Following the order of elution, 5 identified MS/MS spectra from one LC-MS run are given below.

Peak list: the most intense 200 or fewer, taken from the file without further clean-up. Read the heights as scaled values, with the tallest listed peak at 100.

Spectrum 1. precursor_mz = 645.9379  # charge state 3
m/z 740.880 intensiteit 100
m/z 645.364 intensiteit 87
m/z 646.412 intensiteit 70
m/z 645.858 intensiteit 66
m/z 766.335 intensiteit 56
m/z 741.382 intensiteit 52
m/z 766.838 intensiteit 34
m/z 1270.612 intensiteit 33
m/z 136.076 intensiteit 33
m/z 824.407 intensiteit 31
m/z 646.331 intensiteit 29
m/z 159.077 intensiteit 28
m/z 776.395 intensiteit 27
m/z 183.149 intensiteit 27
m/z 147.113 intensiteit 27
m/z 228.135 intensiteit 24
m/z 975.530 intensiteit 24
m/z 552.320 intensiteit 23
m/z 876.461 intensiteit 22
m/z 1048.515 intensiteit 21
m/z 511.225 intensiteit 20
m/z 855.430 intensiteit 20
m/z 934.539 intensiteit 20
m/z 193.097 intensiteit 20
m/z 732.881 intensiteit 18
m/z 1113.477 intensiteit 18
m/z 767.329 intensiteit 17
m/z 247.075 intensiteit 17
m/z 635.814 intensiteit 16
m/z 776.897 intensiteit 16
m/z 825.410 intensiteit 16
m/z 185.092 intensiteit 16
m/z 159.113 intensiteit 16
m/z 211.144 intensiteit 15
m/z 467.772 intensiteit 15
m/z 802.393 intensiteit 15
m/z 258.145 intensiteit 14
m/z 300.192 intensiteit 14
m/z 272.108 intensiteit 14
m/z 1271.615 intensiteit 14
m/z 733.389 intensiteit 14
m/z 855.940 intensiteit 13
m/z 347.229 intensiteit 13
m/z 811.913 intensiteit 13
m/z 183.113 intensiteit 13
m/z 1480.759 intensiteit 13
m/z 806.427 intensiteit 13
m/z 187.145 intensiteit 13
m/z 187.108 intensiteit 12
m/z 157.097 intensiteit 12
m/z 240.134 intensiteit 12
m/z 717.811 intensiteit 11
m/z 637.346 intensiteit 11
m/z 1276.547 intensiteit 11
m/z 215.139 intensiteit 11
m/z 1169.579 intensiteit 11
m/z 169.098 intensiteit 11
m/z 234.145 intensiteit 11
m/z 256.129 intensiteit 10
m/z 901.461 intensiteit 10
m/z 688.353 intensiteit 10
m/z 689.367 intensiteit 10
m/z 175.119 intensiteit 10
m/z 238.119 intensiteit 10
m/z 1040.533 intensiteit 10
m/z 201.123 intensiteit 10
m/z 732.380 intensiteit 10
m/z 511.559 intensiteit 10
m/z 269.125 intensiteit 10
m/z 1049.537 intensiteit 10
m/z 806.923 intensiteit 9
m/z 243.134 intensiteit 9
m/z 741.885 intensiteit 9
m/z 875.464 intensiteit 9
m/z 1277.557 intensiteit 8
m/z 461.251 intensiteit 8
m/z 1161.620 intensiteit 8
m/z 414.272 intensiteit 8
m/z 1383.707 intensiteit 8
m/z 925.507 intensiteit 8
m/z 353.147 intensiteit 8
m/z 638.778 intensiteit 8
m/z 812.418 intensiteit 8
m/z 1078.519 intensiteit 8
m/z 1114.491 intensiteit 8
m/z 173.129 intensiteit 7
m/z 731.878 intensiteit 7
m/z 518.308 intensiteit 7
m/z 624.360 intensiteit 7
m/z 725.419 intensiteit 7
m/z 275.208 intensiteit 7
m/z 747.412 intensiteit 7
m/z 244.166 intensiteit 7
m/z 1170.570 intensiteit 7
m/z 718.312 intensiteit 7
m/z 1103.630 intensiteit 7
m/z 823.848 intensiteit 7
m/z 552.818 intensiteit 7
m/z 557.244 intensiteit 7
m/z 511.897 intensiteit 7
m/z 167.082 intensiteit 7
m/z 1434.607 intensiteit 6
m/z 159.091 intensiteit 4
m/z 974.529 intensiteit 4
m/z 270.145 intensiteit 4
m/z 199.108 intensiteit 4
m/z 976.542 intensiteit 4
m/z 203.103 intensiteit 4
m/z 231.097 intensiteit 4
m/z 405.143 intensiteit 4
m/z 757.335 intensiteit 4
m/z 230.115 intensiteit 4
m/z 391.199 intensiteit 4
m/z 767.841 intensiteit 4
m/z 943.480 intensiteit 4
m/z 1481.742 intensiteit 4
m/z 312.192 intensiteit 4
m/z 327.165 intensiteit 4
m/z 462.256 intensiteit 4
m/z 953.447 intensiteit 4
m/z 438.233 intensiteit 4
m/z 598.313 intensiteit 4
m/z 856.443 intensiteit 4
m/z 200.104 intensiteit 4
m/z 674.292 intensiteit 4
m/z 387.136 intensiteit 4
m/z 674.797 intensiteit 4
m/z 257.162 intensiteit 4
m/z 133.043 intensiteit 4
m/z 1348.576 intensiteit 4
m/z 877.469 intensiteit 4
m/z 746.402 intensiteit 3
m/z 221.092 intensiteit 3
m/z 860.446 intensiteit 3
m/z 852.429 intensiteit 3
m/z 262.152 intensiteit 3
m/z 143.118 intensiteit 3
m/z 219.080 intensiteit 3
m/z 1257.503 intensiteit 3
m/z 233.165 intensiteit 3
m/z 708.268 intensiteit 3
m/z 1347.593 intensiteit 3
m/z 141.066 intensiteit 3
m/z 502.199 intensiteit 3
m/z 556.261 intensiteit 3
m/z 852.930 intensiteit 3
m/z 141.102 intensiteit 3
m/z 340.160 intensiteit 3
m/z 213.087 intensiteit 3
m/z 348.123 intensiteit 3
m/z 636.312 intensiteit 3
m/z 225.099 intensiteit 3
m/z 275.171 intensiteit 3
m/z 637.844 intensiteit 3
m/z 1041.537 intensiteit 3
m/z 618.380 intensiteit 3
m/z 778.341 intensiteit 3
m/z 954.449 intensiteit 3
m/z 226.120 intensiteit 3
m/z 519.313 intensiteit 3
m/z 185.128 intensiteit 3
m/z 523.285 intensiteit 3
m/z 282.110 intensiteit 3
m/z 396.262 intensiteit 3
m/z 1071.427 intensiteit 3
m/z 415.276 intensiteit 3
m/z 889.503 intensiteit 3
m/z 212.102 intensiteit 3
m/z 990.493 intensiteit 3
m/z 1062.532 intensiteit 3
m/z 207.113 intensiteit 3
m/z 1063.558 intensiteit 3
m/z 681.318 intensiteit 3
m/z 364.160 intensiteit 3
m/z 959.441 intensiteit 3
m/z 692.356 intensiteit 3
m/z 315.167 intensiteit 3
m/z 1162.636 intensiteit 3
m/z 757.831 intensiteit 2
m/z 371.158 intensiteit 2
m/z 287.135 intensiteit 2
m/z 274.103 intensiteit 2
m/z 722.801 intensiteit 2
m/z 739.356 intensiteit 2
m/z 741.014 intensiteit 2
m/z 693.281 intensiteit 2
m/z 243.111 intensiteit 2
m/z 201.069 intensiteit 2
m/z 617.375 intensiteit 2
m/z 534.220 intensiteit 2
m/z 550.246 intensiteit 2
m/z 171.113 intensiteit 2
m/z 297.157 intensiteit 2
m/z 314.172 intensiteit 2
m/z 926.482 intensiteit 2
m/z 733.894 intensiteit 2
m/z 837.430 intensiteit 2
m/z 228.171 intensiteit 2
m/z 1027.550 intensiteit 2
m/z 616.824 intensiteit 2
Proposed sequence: GTMDPSAYC[+57.0215]EPEHWQK - very high, 99%
PTMs: carbamidomethylation on C9 | Molecular formula: C83H118N22O28S2 | Share of listed intensity explained: 22% | Backbone bonds with an ion: 13 of 15 | Order taken from the database: G1-T2, P11-E12
Annotation:
y(1)	147.113
y(2)	275.171
y(3)	461.251
y(4)	598.313
y(6)	824.407
y(7)	953.447
y(8)	1113.477
y(8)^2+	557.244
y(9)	1276.547
y(9)^2+	638.778
y(10)	1347.593
y(10)^2+	674.292
y(11)	1434.607
y(11)^2+	717.811
y(12)^2+	766.335
y(13)^2+	823.848
b(2)	159.077
b(4)	405.143
b(5)	502.199
y(2)-18	257.162
y(2)-17	258.145
y(12)-18^2+	757.335
b(2)-18	141.066
b(3)-18	272.108
b(4)-18	387.136
int. PSA-18	238.119
int. PSA	256.129
int. TMD	348.123
int. PEH	364.160
int. DPSA	371.158
int. PSAYC[+57.0215]E	708.268
imm(C(cam))	133.043
imm(Y)	136.076
imm(W)	159.091
y(3) isotope	462.256
y(10)^2+ isotope	674.797
y(11)^2+ isotope	718.312
y(12)-18^2+ isotope	757.831
y(12)^2+ isotope	766.838
y(6) isotope	825.410
y(7) isotope	954.449
y(9) isotope	1277.557

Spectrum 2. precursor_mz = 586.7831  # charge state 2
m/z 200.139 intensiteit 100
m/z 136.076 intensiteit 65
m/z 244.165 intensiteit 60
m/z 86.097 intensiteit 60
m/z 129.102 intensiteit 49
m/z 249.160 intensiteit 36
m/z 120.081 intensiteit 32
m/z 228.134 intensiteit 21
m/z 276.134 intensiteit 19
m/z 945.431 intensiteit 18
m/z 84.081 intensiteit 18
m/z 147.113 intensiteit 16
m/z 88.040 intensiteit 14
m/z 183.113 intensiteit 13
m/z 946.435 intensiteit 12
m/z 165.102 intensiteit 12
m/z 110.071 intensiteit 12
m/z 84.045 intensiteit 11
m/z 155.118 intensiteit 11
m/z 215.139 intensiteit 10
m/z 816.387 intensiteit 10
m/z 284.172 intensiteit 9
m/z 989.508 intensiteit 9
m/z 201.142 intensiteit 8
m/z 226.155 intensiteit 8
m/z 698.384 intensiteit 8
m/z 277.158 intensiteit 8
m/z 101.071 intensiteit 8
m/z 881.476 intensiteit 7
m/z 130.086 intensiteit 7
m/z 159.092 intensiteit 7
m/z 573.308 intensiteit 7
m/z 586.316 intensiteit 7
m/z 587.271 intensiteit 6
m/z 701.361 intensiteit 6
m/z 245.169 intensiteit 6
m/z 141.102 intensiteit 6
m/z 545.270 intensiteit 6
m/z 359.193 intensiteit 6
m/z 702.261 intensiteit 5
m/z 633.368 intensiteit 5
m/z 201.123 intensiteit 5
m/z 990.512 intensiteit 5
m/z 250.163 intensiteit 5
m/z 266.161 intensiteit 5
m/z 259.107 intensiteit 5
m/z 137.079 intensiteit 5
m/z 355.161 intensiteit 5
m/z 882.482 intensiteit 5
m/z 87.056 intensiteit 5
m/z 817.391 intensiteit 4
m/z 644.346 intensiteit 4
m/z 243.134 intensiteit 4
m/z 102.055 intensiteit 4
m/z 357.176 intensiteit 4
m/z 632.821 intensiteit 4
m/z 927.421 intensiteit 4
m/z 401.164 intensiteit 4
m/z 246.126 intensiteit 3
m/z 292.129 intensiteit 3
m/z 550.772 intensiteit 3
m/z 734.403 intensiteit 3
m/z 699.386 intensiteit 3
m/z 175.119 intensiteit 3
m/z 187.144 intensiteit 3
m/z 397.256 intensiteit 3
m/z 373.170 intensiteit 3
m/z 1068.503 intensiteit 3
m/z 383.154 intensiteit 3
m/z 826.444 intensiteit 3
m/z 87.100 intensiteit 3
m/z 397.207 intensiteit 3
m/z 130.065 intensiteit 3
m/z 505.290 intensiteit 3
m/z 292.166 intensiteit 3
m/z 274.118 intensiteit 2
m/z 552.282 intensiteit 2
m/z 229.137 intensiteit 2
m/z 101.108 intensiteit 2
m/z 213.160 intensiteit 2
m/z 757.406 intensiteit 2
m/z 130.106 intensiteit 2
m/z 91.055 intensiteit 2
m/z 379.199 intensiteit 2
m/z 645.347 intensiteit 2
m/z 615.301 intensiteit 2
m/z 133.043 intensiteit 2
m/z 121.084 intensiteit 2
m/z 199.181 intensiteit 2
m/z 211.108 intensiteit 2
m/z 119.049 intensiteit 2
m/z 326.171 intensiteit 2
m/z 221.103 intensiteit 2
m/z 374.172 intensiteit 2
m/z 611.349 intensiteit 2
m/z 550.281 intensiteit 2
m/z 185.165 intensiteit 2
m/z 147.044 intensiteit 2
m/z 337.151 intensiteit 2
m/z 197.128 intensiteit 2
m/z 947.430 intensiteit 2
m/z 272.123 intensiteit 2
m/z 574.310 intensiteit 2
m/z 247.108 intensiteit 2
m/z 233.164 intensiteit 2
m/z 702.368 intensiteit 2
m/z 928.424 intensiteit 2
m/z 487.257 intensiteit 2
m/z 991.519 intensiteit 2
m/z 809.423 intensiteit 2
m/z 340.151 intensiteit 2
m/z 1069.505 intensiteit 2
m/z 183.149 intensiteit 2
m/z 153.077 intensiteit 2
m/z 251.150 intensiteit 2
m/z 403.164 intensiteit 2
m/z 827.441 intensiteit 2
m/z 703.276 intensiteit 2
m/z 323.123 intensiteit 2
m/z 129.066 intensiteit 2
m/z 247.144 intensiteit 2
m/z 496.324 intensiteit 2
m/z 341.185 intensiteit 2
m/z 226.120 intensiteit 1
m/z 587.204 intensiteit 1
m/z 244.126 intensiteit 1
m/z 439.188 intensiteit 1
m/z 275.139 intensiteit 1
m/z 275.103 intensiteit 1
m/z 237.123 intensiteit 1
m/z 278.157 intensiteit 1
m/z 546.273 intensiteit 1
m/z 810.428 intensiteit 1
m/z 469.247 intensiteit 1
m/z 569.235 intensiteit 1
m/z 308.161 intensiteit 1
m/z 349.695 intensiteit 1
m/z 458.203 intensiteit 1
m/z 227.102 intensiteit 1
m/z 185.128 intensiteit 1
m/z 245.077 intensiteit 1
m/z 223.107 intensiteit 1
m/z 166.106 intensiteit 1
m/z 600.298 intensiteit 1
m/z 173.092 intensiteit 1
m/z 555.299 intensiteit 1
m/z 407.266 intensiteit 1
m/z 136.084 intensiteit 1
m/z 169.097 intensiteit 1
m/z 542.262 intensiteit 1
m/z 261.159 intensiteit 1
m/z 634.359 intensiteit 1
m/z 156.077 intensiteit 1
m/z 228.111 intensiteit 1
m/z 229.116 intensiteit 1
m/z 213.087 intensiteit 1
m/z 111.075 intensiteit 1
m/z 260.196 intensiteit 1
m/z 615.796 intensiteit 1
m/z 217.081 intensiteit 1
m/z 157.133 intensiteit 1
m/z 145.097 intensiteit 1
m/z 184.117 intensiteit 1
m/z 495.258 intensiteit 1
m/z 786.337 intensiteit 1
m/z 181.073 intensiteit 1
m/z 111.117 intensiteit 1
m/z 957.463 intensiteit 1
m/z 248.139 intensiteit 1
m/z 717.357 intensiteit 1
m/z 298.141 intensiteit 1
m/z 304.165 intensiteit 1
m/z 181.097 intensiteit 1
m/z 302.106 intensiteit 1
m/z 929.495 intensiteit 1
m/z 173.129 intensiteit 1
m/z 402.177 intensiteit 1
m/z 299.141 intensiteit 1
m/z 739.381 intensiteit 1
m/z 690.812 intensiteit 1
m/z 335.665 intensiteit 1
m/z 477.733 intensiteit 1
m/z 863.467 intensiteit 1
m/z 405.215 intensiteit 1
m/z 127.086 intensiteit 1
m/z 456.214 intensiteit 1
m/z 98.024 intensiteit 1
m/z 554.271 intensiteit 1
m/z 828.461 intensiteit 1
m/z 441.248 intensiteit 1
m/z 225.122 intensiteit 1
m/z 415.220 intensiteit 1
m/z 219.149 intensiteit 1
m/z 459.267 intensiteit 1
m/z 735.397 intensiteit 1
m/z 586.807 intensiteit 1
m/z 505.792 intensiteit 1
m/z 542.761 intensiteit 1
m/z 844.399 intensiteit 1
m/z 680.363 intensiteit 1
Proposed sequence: NIEDGVWDPK - very high, 99%
PTMs: none | Molecular formula: C52H77N13O18 | Share of listed intensity explained: 48% | Backbone bonds with an ion: 8 of 9 | Order taken from the database: N1-I2
Annotation:
y(1)	147.113
y(2)	244.165
y(3)	359.193
y(4)	545.270
y(5)	644.346
y(6)	701.361
y(7)	816.387
y(8)	945.431
b(2)	228.134
b(3)	357.176
y(1)-18	129.102
y(1)-17	130.086
y(2)-18	226.155
y(3)-18	341.185
y(8)-18	927.421
b(2)-17	211.108
b(3)-17	340.151
a(1)	87.056
a(2)	200.139
int. DGV	272.123
int. EDGV	401.164
int. DGVW	458.203
imm(E-18)	84.045
imm(K-17)	84.081
imm(L/I)	86.097
imm(D)	88.040
imm(K)	101.108
imm(E)	102.055
imm(W)	159.092
imm(L/I) isotope	87.100
y(1)-18 isotope	130.106
a(2) isotope	201.142
b(2) isotope	229.137
y(2) isotope	245.169
y(4) isotope	546.273
y(5) isotope	645.347
y(6) isotope	702.368
y(7) isotope	817.391
y(8)-18 isotope	928.424
y(8) isotope	946.435

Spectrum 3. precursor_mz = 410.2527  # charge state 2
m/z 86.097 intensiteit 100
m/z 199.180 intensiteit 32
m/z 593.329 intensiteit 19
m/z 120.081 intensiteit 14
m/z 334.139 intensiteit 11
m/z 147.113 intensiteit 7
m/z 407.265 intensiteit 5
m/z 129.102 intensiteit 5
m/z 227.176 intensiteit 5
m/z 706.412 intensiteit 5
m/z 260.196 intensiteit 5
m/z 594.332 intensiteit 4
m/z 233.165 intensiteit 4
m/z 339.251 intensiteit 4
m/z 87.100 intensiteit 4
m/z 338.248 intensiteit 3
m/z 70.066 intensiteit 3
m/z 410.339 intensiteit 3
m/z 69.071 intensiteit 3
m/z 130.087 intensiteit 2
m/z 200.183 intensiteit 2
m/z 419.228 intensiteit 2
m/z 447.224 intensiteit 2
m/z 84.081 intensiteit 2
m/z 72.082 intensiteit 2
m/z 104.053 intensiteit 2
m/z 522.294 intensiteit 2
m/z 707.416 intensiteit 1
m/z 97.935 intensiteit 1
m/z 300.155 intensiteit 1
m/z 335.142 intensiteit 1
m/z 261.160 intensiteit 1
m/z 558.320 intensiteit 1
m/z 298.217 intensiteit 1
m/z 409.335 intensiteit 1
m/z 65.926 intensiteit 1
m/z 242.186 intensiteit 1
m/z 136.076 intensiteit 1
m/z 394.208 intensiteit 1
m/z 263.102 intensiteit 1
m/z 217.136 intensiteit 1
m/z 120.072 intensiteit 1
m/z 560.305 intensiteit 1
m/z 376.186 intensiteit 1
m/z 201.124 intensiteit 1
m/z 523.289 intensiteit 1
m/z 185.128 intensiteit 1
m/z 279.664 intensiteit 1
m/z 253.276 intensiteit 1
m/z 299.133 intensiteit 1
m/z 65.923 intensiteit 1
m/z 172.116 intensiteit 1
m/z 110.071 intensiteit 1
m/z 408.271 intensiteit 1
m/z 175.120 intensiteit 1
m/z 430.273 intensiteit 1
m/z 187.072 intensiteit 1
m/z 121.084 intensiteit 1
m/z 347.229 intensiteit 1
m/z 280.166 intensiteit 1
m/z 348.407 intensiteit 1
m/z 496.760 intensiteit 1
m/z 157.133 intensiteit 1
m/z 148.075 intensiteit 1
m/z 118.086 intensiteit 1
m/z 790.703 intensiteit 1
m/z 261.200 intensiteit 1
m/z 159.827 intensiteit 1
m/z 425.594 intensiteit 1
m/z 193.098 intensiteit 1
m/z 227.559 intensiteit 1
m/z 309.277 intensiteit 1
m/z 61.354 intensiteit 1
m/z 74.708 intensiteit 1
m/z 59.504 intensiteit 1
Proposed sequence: IIADFLK - very high, 99%
PTMs: none | Molecular formula: C40H66N8O10 | Share of listed intensity explained: 86% | Backbone bonds with an ion: 6 of 6 | Order taken from the database: none
Annotation:
y(1)	147.113
y(2)	260.196
y(3)	407.265
y(4)	522.294
y(5)	593.329
y(6)	706.412
b(2)	227.176
b(5)	560.305
y(1)-18	129.102
y(1)-17	130.087
y(2)-18	242.186
a(2)	199.180
int. IA-28	157.133
int. IA	185.128
int. AD	187.072
int. FL-28	233.165
int. FL	261.160
int. DF	263.102
int. IAD	300.155
int. ADF	334.139
int. DFL	376.186
int. IADF	447.224
imm(K-17)	84.081
imm(L/I)	86.097
imm(F)	120.081
imm(L/I) isotope	87.100
imm(F) isotope	121.084
a(2) isotope	200.183
y(2) isotope	261.200
int. ADF isotope	335.142
y(3) isotope	408.271
y(5) isotope	594.332
y(6) isotope	707.416

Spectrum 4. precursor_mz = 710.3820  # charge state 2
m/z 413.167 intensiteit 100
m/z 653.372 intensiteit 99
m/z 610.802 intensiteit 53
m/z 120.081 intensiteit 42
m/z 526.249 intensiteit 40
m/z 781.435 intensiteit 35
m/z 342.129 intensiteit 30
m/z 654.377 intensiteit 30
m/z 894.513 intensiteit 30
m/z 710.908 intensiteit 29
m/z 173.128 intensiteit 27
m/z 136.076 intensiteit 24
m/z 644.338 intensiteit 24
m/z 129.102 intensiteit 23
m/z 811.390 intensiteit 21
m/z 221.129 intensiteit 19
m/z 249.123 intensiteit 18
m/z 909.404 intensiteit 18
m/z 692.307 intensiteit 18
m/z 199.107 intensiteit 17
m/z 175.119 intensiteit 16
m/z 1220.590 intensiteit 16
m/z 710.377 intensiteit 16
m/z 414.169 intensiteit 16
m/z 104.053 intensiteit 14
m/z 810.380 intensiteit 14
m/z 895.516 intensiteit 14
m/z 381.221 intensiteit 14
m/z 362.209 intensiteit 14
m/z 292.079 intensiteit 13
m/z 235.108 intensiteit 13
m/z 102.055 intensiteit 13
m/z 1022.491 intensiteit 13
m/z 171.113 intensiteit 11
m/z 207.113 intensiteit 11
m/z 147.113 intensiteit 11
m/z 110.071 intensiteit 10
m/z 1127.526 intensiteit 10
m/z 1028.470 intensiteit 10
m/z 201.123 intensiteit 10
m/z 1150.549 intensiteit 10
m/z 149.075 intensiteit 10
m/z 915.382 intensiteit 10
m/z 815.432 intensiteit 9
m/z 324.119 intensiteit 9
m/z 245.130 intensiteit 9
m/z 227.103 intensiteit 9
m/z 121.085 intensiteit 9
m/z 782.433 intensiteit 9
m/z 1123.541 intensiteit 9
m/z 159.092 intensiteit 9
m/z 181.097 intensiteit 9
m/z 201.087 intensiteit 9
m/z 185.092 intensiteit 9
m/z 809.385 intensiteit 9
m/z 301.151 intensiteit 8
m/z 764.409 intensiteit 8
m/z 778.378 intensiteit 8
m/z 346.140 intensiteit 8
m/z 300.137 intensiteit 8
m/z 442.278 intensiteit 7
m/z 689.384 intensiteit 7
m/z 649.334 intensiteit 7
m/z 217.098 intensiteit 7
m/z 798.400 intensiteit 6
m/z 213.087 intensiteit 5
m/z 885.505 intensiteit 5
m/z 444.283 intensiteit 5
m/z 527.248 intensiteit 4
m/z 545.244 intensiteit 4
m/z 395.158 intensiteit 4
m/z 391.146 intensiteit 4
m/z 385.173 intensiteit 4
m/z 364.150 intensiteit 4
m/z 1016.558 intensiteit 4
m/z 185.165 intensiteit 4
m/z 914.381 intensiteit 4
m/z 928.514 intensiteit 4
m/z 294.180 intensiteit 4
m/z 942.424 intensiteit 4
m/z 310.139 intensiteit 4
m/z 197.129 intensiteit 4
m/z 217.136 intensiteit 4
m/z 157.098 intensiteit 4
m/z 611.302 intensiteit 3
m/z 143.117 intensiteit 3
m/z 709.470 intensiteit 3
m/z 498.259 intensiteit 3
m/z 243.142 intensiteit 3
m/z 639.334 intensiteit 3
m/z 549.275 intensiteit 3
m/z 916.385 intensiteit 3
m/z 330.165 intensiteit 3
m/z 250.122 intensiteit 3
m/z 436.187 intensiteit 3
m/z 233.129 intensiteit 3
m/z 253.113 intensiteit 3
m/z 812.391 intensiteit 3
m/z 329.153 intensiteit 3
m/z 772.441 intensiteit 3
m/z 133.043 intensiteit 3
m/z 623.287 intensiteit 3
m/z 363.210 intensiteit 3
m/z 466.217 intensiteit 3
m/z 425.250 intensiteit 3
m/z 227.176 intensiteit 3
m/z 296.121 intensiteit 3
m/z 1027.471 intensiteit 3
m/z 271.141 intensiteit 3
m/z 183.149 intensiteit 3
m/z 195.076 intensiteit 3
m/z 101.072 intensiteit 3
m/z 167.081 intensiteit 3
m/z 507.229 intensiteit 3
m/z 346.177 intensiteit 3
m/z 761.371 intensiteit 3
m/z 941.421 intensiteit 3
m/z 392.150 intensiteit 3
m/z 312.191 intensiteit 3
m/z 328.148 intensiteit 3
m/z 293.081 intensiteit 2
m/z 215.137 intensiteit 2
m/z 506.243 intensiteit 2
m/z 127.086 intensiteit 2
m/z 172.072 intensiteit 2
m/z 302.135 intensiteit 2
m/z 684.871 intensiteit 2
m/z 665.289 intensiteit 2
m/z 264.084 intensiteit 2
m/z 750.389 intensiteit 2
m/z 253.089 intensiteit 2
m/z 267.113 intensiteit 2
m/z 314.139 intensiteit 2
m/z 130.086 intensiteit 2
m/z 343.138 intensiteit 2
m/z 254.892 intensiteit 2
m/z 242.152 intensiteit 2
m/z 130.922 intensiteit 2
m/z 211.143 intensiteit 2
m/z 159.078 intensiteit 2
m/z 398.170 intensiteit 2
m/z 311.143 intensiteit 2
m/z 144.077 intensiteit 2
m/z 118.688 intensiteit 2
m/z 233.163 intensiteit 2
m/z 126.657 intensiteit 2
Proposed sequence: [-17.0265]-QTEALLQPNPGIR - very high, 99%
PTMs: cyclisation to pyroglutamate on the N-terminus | Molecular formula: C62H102N18O20 | Share of listed intensity explained: 36% | Backbone bonds with an ion: 8 of 12 | Order taken from the database: Q1-T2, P8-N9, P10-I12
Annotation:
y(1)	175.119
y(4)	442.278
y(6)	653.372
y(7)	781.435
y(8)	894.513
b(2)	213.087
b(3)	342.129
b(4)	413.167
b(5)	526.249
b(6)	639.334
y(4)-17	425.250
y(7)-17	764.409
b(2)-18	195.076
b(3)-18	324.119
b(4)-18	395.158
a(2)	185.092
a(3)	314.139
a(4)	385.173
a(5)	498.259
int. TEA	302.135
imm(Q)	101.072
imm(E)	102.055
b(4) isotope	414.169
b(5) isotope	527.248
y(6) isotope	654.377
y(7) isotope	782.433
y(8) isotope	895.516

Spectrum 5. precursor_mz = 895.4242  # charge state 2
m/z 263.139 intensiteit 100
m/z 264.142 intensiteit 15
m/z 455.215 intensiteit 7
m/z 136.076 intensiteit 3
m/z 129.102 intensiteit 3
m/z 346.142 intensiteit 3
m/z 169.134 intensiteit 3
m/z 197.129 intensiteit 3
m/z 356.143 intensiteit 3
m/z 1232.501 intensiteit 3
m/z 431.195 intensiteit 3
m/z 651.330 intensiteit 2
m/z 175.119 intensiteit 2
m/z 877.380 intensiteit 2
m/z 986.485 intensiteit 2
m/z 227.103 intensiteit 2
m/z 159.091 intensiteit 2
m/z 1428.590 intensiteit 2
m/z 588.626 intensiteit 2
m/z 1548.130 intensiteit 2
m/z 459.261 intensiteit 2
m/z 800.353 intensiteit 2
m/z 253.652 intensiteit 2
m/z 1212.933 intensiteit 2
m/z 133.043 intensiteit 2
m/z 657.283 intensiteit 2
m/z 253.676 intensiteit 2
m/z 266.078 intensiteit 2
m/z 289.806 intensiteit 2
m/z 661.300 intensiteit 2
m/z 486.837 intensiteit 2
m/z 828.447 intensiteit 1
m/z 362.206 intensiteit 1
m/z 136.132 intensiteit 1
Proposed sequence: VMDLAMTDPEEVPVPF - high, 90%
PTMs: none | Molecular formula: C80H124N16O26S2 | Share of listed intensity explained: 81% | Backbone bonds with an ion: 7 of 15 | Order taken from the database: V1-D3, L4-M6, T7-D8, P9-E11, P15-F16
Annotation:
y(2)	263.139
y(3)	362.206
y(4)	459.261
b(3)	346.142
b(6)	661.300
b(8)	877.380
b(11)	1232.501
int. VP-28	169.134
int. VP	197.129
int. PE	227.103
int. PEE	356.143
int. MDLA	431.195
int. PEEV	455.215
int. PEEVPV	651.330
y(2) isotope	264.142

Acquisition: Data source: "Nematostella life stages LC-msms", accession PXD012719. The sample was sourced from Nematostella vectensis. Enzyme used for proteolysis: trypsin. Mass spectrometer: Q Exactive. Fragmentation method: HCD.